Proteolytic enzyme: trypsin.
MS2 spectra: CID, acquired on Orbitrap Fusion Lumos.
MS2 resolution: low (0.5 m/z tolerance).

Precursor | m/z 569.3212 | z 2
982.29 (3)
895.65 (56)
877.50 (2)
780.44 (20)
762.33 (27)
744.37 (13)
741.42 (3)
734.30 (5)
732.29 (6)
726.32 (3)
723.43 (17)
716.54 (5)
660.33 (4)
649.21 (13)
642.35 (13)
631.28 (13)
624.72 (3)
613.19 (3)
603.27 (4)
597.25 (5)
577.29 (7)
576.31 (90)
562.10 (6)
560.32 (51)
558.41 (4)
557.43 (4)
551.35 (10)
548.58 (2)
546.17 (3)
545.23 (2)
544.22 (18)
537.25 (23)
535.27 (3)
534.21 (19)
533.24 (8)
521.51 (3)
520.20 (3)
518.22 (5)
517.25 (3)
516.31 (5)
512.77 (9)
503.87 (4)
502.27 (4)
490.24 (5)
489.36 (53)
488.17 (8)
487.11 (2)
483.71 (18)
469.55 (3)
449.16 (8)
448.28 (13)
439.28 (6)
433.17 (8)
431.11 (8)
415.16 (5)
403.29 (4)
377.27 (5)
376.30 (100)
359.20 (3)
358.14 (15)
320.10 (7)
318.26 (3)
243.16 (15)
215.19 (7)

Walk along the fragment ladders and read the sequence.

The precursor has m/z 569.3212 and charge 2+, which gives a neutral mass of 1136.628 Da.

With water plus a proton (19.018) as the starting point, the y ladder from the C-terminus reads:
y1 376.30: +357.28 = K(+229.16)
y2 489.36: +113.06 = L/I
y3 576.31: +86.95 = S
y4 723.43: +147.12 = F
y5 780.44: +57.01 = G
y6 895.65: +115.21 = D
Interval from the last y ion to the full peptide (MH+): 241.99 = possibly E + L/I, or N + Q (order not shown)

b series from the N-terminal end, starting value H+ (1.007):
b2 243.16: +242.15 = possibly E + L/I, or N + Q (order not shown)
b3 358.14: +114.98 = D
b4 415.16: +57.02 = G
b6 649.21: +234.05 = possibly A + Y, or F + S, or H + P, or M(+15.99) + S (order not shown)
b7 762.33: +113.12 = L/I
From: last b ion; to: whole peptide (MH+ - H2O); difference: 357.29 = K(+229.16)

From these steps alone: {242.15}DGFSLK(tmt). Read L as L or I.

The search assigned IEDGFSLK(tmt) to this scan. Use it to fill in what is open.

- IE: calculated 242.127, observed 242.15
Peptide mass: 1136.628 Da (calculated).

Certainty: confident, 99%
Ions assigned: {"y1 +K(tmt)": 376.30, "y2 +L": 489.36, "y3 +S": 576.31, "y4 +F": 723.43, "y5 +G": 780.44, "y6 +D": 895.65, "y6++": 448.28, "y7++ +E": 512.77, "b2 +IE": 243.16, "b3 +D": 358.14, "b4 +G": 415.16, "b6 +FS": 649.21, "b7 +L": 762.33, "y6-H2O": 877.50, "b5-H2O": 544.22, "b6-H2O": 631.28, "b7-H2O": 744.37, "a2": 215.19, "a5": 534.21, "a7": 734.30, "precursor-H2O++": 560.32, "y1 13C": 377.27, "y2 13C": 490.24, "b5-H2O 13C": 545.23, "y3 13C": 577.29}